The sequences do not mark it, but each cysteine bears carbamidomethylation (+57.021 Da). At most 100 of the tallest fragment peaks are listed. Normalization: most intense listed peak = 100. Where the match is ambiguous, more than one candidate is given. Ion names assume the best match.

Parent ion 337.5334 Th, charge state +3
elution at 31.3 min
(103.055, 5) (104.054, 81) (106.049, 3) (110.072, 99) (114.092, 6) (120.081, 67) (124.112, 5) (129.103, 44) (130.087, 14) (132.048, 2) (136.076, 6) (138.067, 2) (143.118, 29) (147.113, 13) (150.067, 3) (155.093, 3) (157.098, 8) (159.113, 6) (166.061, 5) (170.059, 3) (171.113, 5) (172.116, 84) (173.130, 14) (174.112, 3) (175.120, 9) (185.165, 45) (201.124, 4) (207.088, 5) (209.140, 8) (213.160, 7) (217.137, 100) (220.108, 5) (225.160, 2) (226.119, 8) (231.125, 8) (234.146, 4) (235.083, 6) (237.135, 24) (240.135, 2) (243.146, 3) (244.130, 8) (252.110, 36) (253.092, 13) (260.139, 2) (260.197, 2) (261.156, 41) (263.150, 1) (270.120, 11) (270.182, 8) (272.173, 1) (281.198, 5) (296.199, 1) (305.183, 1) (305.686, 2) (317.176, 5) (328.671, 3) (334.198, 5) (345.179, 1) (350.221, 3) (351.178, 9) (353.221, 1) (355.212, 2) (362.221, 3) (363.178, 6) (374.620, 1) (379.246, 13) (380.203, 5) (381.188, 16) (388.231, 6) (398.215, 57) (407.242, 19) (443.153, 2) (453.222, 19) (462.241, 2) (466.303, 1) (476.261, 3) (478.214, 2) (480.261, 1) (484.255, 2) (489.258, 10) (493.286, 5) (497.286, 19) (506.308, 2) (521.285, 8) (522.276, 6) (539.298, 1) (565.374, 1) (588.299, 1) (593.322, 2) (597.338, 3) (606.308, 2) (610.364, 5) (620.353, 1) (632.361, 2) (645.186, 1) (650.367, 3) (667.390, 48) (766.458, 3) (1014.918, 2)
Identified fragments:
  217.137 a2
  110.072 Imm-H
  104.054 Imm-M
  398.215 y3
  667.390 y6
  185.165 int. IV-CO
  129.103 y1-H2O
  261.156 y2
  252.110 int. HN
  143.118 int. GL-CO
  237.135 int. VH
  407.242 int. GLVH
  497.286 y4
  381.188 y3-NH3
  130.087 y1-NH3
  147.113 y1
  351.178 int. VHN
  157.098 int. VG
  244.130 y2-NH3
  209.140 int. VH-CO
  270.182 int. IVG
  213.160 int. IV
  171.113 int. GL
  334.198 y6++
  610.364 y5
  380.203 y3-H2O
  650.367 y6-NH3
  243.146 y2-H2O
  766.458 y7
  350.221 int. LVH
  305.686 y5++
  480.261 y4-NH3
Ranked matches:
1. MIVGLVHNK [99%]
Modified residues: none | Calculated monoisotopic mass: 1009.5743 Da | Mass error: +4.0 ppm | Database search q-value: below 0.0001 | Protein: ATP-dependent 6-phosphofructokinase (pfkA, A0A0B7GZR3) | Neutral mass: 1009.578 Da | Order not fixed by the main ion series: M1-I2

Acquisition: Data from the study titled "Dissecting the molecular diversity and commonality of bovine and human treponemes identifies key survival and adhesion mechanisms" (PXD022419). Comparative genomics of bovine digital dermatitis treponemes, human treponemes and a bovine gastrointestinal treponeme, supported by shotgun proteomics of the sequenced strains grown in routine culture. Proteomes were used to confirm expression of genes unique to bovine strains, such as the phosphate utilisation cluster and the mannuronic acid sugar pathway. Sample conditions: material: cell pellet. Digestion: trypsin. Acquired on Q Exactive.